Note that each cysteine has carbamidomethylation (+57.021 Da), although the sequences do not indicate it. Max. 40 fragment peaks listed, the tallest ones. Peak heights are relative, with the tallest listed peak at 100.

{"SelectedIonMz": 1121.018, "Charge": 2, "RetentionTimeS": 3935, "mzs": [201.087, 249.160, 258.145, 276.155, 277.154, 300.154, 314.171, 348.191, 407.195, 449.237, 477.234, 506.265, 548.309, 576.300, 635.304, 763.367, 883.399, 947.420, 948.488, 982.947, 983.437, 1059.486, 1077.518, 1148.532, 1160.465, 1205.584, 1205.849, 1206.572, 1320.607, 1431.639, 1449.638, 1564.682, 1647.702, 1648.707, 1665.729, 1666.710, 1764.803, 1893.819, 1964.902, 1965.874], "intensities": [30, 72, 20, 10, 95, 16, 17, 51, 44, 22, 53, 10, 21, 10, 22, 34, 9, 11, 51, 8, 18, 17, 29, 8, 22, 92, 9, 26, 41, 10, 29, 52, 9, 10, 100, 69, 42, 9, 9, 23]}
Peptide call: YLAEVTDEDGAEGKQEVMEK
Probability: 99%
Next best: none found
PTMs: none
Elemental formula: C94H149N23O38S
Intensity explained: 87%
Residues the ladder does not order: Y1-L2, G10-A11, G13-K14, E19-K20
Peak identities:
276.155,y2
407.195,y3
506.265,y4
635.304,y5
763.367,y6
948.488,y8
1077.518,y9
1205.584,y11
1320.607,y12
1449.638,y13
1564.682,y14
1665.729,y15
1764.803,y16
1893.819,y17
947.420,y17^2
1964.902,y18
982.947,y18^2
277.154,b2
348.191,b3
477.234,b4
576.300,b5
1965.874,b18
983.437,b18^2
258.145,y2-H2O
1431.639,y13-H2O
1647.702,y15-H2O
1648.707,y15-NH3
249.160,a2
449.237,a4
548.309,a5
201.087,internal AE
300.154,internal AEV
314.171,internal LAE

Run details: The origin of the sample is Mytilus edulis. The peptides result from digestion with trypsin. The measurements were made on Q Exactive.